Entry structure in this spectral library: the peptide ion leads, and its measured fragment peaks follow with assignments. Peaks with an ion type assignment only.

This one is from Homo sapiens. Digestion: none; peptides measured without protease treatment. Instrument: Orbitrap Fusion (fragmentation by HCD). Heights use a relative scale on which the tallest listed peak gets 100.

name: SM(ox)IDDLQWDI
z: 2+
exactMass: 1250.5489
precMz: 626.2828
data:
  101.071: 15  # imm(Q)
  132.101: 38  # y1+
  159.091: 71  # imm(W)
  235.074: 45  # b2+
  247.129: 61  # y2+
  302.113: 54  # int. WD
  344.145: 15  # int. IDD
  348.159: 12  # b3+
  433.208: 44  # y3+
  463.184: 12  # b4+
  560.201: 24  # b5-H2O+
  561.268: 16  # y4+
  578.213: 40  # b5+
  663.301: 17  # a6+
  673.286: 13  # b6-H2O+
  691.295: 47  # b6+
  801.342: 14  # b7-H2O+
  819.355: 100  # b7+
  1005.433: 61  # b8+
  1120.459: 57  # b9+
Confidence in the match: very strong

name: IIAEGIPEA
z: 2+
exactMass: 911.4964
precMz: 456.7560
data:
  84.044: 5  # imm(E-H2O)
  86.096: 80  # imm(L/I)
  90.055: 22  # y1+
  102.055: 7  # imm(E)
  143.118: 10  # int. GI-CO
  157.134: 3  # int. IA-CO
  171.113: 3  # int. GI
  185.128: 6  # int. IA
  187.071: 3  # int. EG
  199.108: 26  # int. PE-CO
  199.181: 32  # a2+
  201.087: 27  # y2-H2O+
  219.098: 6  # y2+
  227.103: 40  # int. PE
  227.175: 21  # b2+
  258.109: 20  # int. AEG
  298.140: 14  # y3-H2O+
  298.213: 5  # b3+
  300.156: 5  # int. EGI
  314.172: 3  # int. IAE
  316.151: 100  # y3+
  371.193: 18  # int. IAEG
  427.255: 3  # b4+
  466.266: 3  # b5-H2O+
  484.277: 35  # b5+
  569.366: 18  # a6+
  579.350: 4  # b6-H2O+
  597.361: 49  # b6+
  686.335: 9  # y7+
  694.412: 3  # b7+
  823.455: 11  # b8+
Confidence in the match: very strong

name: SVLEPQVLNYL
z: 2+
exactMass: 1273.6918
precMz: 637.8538
data:
  132.102: 15  # y1+
  136.076: 100  # imm(Y)
  159.113: 34  # a2+
  187.108: 41  # b2+
  295.167: 33  # y2+
  300.193: 19  # b3+
  325.188: 33  # int. PQV
  409.209: 14  # y3+
  429.236: 51  # b4+
  438.272: 16  # int. PQVL
  522.294: 23  # y4+
  654.350: 16  # b6+
  715.381: 15  # int. PQVLNY
  753.416: 41  # b7+
  846.474: 82  # y7+
  866.502: 17  # b8+
  980.546: 34  # b9+
  1143.608: 13  # b10+
Confidence in the match: very strong